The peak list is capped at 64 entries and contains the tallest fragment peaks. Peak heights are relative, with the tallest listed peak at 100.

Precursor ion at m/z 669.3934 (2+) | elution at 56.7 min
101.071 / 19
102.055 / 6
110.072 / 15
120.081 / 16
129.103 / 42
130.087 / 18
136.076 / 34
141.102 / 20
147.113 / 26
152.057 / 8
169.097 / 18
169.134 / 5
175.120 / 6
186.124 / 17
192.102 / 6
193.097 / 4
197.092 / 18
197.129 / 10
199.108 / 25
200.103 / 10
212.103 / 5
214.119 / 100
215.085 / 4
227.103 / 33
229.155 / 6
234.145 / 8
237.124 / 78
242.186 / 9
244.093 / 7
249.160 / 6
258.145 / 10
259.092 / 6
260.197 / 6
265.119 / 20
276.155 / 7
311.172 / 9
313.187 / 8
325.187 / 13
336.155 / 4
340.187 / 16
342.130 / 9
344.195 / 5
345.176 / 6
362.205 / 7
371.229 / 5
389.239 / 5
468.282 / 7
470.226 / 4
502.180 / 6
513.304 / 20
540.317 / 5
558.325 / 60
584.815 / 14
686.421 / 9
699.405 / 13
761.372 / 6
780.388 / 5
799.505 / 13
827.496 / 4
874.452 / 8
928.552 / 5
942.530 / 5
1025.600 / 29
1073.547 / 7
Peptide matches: {"VNVPELKPVQSK": "99%"}
Formula: C60H104N16O18 | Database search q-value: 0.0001 | Measured neutral mass: 1336.772 Da | Order not fixed by the main ion series: V1-N2, P8-V9
Peak labels:
101.071 / 19 "imm Q"
102.055 / 6 "imm E"
110.072 / 15 "?"
120.081 / 16 "?"
129.103 / 42 "y1-H2O"
130.087 / 18 "y1-NH3"
136.076 / 34 "?"
141.102 / 20 "?"
147.113 / 26 "y1"
152.057 / 8 "?"
169.097 / 18 "?"
169.134 / 5 "?"
175.120 / 6 "?"
186.124 / 17 "a2"
192.102 / 6 "?"
193.097 / 4 "?"
197.092 / 18 "b2-NH3"
197.129 / 10 "?"
199.108 / 25 "?"
200.103 / 10 "?"
212.103 / 5 "?"
214.119 / 100 "b2"
215.085 / 4 "?"
227.103 / 33 "?"
229.155 / 6 "?"
234.145 / 8 "y2"
237.124 / 78 "?"
242.186 / 9 "?"
244.093 / 7 "?"
249.160 / 6 "?"
258.145 / 10 "?"
259.092 / 6 "?"
260.197 / 6 "?"
265.119 / 20 "?"
276.155 / 7 "?"
311.172 / 9 "internal NVP"
313.187 / 8 "b3"
325.187 / 13 "internal PVQ"
336.155 / 4 "?"
340.187 / 16 "internal PEL"
342.130 / 9 "?"
344.195 / 5 "y3-H2O"
345.176 / 6 "y3-NH3"
362.205 / 7 "y3"
371.229 / 5 "internal ELK"
389.239 / 5 "?"
468.282 / 7 "internal PELK"
470.226 / 4 "?"
502.180 / 6 "?"
513.304 / 20 "y9^2"
540.317 / 5 "y5-H2O"
558.325 / 60 "y5"
584.815 / 14 "?"
686.421 / 9 "y6"
699.405 / 13 "?"
761.372 / 6 "?"
780.388 / 5 "?"
799.505 / 13 "y7"
827.496 / 4 "?"
874.452 / 8 "?"
928.552 / 5 "y8"
942.530 / 5 "?"
1025.600 / 29 "y9"
1073.547 / 7 "?"

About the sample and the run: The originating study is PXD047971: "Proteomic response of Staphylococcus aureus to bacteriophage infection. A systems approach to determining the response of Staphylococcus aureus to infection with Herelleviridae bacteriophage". Sample from Staphylococcus aureus. The sample: strain: SA191REV (sequence type 239); material: cells; medium: LB. The sample was digested using trypsin. Which instrument? Q Exactive HF.